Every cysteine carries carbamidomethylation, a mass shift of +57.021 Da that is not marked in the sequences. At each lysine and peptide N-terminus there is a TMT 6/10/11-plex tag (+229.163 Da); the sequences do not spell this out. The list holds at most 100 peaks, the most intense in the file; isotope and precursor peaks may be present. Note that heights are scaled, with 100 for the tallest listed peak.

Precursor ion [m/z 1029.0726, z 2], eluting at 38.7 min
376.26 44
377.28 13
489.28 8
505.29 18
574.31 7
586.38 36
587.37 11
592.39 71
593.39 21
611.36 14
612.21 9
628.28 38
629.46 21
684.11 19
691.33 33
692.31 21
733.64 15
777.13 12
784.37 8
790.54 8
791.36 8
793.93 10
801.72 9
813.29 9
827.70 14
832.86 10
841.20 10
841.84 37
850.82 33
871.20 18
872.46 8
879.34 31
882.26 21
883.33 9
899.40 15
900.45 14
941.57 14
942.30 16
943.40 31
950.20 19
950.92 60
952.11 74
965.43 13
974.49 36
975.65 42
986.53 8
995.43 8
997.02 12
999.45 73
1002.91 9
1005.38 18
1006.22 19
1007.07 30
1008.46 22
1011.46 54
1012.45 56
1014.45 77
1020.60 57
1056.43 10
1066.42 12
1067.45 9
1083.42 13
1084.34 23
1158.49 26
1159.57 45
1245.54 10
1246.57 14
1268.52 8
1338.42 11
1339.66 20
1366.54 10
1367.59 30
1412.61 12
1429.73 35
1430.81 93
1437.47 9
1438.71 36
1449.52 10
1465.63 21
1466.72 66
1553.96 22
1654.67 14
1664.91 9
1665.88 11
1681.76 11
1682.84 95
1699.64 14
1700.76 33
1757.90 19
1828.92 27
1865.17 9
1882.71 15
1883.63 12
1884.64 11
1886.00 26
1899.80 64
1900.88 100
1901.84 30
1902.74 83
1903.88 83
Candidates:
#1 AGGGRPSSPSPSVVSEK	very high, 99%
Molecular formula: C82[13C]8H151N23[15N]2O29; Theoretical neutral mass: 2056.1319 Da; Share of listed intensity explained: 21%; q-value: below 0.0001; Source protein: Calcium-dependent secretion activator 1 (Cadps, Q80TJ1); Protein positions: 82-98; Observed mass: 2056.131 Da
Annotation: y1 at 376.26; y1 13C at 377.28; y2 at 505.29; y3-H2O at 574.31; y3 at 592.39; y3 13C at 593.39; b5-NH3 at 611.36; b5 at 628.28; b5 13C at 629.46; y4 at 691.33; y5 at 790.54; y15²⁺ at 850.82; y16²⁺ at 879.34; b8 at 899.40; y7 at 974.49; b10-NH3 at 1066.42; b10-NH3 13C at 1067.45; b10 at 1083.42; y9 at 1158.49; y10 at 1245.54; y12 at 1429.73; b14 at 1465.63; b16-NH3 at 1664.91; b16-NH3 13C at 1665.88; b16 at 1681.76

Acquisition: In terms of species, the sample is from Mus musculus. The study asks how loss of the kinases NDR1 and NDR2 in neurons affects brain proteostasis, endocytosis and autophagy. Hippocampi from five neuron-specific Ndr1/2 double knockout mice and five control littermates at postnatal day 20 were TMT 10-plex labelled and analysed for total proteome and phosphoproteome. Only two runs are deposited: one high-pH fraction of the total proteome acquired with two fragmentation methods. Experimental condition: strain: C57BL/6J background; material: hippocampus; time: postnatal day 20; extract: total proteome (phospho-enrichment flow-through), high-pH reversed-phase fraction; tmt mix: 5 control and 5 Ndr1/2 double knockout hippocampi; fraction: high-pH fraction 4. Digestion enzyme: trypsin. Instrument: Orbitrap Eclipse, CID. Fragment m/z values are accurate only to about 0.5.